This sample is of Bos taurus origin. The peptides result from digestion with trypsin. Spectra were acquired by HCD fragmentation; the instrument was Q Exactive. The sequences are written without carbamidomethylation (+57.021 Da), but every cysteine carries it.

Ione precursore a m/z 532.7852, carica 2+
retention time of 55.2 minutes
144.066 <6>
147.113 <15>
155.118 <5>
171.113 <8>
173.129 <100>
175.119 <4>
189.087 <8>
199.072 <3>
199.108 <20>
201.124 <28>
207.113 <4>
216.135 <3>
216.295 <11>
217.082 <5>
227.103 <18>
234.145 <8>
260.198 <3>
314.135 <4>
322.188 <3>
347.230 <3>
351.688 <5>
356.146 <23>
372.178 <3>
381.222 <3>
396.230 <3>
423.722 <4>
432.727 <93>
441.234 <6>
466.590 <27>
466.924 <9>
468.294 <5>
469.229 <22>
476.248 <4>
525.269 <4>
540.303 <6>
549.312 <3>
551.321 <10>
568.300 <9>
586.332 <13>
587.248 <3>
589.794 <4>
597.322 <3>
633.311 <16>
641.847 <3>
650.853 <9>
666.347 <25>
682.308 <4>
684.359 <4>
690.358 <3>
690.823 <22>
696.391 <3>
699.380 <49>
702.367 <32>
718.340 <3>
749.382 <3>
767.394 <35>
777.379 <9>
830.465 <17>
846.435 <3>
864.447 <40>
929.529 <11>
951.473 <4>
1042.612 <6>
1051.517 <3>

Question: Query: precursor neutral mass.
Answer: 1063.556 Da [(m/z − 1.00728) × 2].

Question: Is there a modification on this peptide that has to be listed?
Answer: The answer is no.

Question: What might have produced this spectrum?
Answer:
1. LSPTDGSFLK	98%

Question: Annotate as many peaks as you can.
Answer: y1 147.113, y2 260.198, y5 551.321, y6 666.347, y7 767.394, y8 864.447, y8 2+ 432.727, y9 951.473, y9 2+ 476.248, b2 201.124, y7-H2O 749.382, y8-H2O 846.435, y8-H2O 2+ 423.722, a2 173.129, internal-PT-CO 171.113, internal-TD-CO 189.087, internal-TD-H2O 199.072, internal-PT 199.108, internal-TD 217.082, internal-PTD 314.135
Further peaks fit a co-eluting peptide: TVPEELVKPEELSK/3 at m/z 533.29, with y2 234.145, y3 347.230, y6 702.367, y7 830.465, y8 929.529, y9 1042.612